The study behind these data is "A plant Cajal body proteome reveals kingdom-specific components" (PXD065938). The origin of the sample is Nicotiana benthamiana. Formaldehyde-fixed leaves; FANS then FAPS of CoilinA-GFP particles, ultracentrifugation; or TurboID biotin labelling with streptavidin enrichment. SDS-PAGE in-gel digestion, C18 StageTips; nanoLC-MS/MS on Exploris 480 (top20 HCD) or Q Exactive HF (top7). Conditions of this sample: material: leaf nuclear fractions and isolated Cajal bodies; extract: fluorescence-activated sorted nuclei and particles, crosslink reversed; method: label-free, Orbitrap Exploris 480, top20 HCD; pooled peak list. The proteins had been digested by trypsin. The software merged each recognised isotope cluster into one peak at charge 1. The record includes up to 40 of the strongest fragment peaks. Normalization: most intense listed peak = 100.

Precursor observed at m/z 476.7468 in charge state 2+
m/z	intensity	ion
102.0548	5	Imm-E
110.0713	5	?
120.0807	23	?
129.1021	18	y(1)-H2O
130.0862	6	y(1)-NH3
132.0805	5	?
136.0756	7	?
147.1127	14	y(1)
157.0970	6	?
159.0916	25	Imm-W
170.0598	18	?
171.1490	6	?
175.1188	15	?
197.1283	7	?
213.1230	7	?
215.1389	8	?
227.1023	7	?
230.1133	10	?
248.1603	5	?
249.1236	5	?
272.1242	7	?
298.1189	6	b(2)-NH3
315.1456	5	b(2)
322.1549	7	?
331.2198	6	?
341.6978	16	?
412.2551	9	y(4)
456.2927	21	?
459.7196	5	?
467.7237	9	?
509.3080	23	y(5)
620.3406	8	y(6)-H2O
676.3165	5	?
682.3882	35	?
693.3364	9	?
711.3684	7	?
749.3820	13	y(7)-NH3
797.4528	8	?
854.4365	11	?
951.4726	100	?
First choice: WQEPPPAK - 0.99
Chemical formula: C45H65N11O12 | Monoisotopic mass: 951.4814 Da | Mass error: -2.5 ppm | Share of listed intensity explained: 26% | Bond coverage: 4 of 7 | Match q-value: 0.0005 | Residues whose order the peaks leave open: W1-Q2, P5-A7